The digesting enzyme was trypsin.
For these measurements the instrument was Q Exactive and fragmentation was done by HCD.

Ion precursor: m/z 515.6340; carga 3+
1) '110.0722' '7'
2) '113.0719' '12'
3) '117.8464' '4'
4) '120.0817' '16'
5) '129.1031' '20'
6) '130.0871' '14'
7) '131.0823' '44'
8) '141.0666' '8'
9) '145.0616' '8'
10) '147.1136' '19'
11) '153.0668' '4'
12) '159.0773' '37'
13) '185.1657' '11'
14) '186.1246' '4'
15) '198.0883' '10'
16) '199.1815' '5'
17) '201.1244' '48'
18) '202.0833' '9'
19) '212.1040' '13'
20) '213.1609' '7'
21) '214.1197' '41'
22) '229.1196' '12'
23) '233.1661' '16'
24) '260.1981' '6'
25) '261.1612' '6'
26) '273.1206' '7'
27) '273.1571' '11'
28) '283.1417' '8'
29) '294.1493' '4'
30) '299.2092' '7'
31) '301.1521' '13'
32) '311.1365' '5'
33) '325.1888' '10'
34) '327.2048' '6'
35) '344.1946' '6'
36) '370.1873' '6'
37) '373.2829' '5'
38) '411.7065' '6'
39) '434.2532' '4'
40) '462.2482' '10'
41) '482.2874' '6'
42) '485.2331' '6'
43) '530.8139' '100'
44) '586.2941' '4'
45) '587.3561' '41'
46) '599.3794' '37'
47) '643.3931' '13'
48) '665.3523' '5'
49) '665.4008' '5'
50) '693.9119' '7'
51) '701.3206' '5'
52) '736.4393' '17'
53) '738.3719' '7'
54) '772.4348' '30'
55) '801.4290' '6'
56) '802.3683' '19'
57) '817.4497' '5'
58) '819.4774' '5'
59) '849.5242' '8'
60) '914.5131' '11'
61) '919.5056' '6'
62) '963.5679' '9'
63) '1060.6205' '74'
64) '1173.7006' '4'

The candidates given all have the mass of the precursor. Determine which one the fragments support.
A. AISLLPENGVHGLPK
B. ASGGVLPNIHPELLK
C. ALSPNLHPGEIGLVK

Option B: ASGGVLPNIHPELLK.

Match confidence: high, 99%
Interpreted peaks: y9²⁺ = 530.8139, y9 = 1060.6205, a2 = 131.0823, int. GGV = 214.1197, y10²⁺ = 587.3561, b2 = 159.0773, y5 = 599.3794, y1-H2O = 129.1031, y1 = 147.1136, y6 = 736.4393, y1-NH3 = 130.0871, int. SGGV = 301.1521, int. PN = 212.1040, int. VL-CO = 185.1657, int. PNIH = 462.2482, int. LPN = 325.1888, b3-H2O = 198.0883, y8 = 963.5679, int. SGG = 202.0833, y7 = 849.5242, b2-H2O = 141.0666, int. SG = 145.0616, y13²⁺ = 693.9119, b4 = 273.1206, int. VL = 213.1609, imm. H = 110.0722, y2 = 260.1981, int. GGVL = 327.2048, y8²⁺ = 482.2874, y3 = 373.2829, y12²⁺ = 665.4008, y10 = 1173.7006